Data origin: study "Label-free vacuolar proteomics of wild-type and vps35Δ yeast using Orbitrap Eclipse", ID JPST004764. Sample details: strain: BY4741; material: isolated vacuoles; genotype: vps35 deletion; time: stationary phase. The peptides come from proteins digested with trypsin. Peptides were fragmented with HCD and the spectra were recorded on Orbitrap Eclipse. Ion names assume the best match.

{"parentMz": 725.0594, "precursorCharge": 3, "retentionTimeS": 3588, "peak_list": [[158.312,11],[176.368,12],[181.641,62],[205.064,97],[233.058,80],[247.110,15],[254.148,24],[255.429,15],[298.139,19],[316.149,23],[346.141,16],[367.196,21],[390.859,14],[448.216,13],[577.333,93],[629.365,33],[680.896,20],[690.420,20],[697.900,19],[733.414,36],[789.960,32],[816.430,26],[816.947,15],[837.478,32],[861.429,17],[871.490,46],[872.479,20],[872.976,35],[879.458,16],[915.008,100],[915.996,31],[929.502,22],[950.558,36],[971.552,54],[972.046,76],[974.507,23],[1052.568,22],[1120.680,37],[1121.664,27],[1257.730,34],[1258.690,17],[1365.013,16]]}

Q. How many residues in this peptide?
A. 19 residues long.

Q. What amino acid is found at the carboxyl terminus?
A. Lysine, written K.

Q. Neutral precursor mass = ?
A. It is 2172.156 Da, since (m/z − 1.00728) × 3 gives that value.

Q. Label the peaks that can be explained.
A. y3 367.196, y5 577.333, y6 690.420, y7 837.478, y8 950.558, y10 1120.680, y11 1257.730, y11 2+ 629.365, y12 2+ 697.900, y13 2+ 733.414, y14 2+ 789.960, y15 2+ 871.490, y16 2+ 915.008, y17 2+ 971.552, y17 2+ isotope 972.046

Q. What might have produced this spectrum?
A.
- AC(cam)LSYLAHHGIIFLPLGYK (confident)

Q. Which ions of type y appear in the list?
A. y3, y5, y6, y7, y8, y10, y11, y12, y13, y14, y15, y16 and y17.